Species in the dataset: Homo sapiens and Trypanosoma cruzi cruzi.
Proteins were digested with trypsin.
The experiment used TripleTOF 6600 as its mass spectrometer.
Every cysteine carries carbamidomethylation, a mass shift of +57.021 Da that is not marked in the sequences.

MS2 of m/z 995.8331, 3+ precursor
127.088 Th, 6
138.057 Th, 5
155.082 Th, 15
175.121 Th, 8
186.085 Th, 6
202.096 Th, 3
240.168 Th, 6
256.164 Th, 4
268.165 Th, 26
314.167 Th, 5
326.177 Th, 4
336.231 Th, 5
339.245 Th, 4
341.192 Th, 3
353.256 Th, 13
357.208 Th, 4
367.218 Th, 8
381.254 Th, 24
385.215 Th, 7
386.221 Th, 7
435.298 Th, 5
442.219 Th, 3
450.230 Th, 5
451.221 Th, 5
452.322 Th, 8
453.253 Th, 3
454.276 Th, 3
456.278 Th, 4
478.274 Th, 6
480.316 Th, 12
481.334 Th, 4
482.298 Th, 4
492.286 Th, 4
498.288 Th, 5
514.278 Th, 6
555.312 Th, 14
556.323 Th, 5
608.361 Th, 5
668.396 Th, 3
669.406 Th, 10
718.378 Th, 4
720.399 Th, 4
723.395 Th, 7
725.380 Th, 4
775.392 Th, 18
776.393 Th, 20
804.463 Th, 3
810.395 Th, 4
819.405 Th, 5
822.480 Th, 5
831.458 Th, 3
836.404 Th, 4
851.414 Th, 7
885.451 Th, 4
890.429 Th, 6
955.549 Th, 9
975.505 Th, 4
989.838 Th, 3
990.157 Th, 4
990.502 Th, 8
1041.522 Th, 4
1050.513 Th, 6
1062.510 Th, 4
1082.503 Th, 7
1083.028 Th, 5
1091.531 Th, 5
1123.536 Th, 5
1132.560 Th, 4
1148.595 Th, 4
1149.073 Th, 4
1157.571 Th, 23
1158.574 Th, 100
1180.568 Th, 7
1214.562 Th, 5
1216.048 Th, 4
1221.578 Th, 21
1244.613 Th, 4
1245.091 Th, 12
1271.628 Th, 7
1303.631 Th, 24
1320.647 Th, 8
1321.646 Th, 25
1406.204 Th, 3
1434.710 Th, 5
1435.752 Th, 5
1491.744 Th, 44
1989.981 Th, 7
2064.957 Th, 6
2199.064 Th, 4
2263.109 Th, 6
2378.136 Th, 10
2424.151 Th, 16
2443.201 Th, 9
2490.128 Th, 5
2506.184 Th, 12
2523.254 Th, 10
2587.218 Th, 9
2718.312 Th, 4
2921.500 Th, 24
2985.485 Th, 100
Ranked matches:
#1 GPLLVQDVVFTDEM[+15.9949]AHFDRERIPER	99%
Calculated monoisotopic mass: 2984.4814 Da; Backbone bonds with an ion: 12 of 24; Measured neutral mass: 2984.477 Da; Residues whose order the peaks leave open: G1-P2, F10-D12, E13-D18, R19-E20, R21-E24
Assignments:
| m/z | ion |
|---|---|
| 1158.574 | b(20) 2+ |
| 2985.485 | precursor |
| 268.165 | b(3) |
| 381.254 | b(4) |
| 155.082 | b(2) |
| 353.256 | a(4) |
| 1245.091 | y(20)-NH3 2+ |
| 2506.184 | y(20) |
| 480.316 | b(5) |
| 2378.136 | y(19) |
| 2587.218 | y(21)-H2O |
| 955.549 | y(7) |
| 452.322 | a(5) |
| 175.121 | y(1) |
| 1180.568 | y(19)-H2O 2+ |
| 723.395 | b(7) |
| 1082.503 | y(17) 2+ |
| 851.414 | y(13) 2+ |
| 478.274 | y(7) 2+ |
| 2263.109 | y(18) |
| 240.168 | a(3) |
| 2064.957 | y(16) |
| 127.088 | a(2) |
| 1050.513 | y(17)-CH4SO 2+ |
| 1123.536 | y(18)-NH3 2+ |
| 822.480 | b(8) |
| 990.157 | precursor-NH3 3+ |
| 2718.312 | y(22) |
| 989.838 | precursor-H2O 3+ |
| 804.463 | b(8)-H2O |
| 1406.204 | b(24) 2+ |
Looks chimeric with: AIAELGIYPAVDPLDSTSR [z=2] - b(3) 256.164, y(4) 450.230, b(6) 555.312, b(7) 668.396, y(7) 775.392, b(8) 831.458, y(8) 890.429, y(12) 1320.647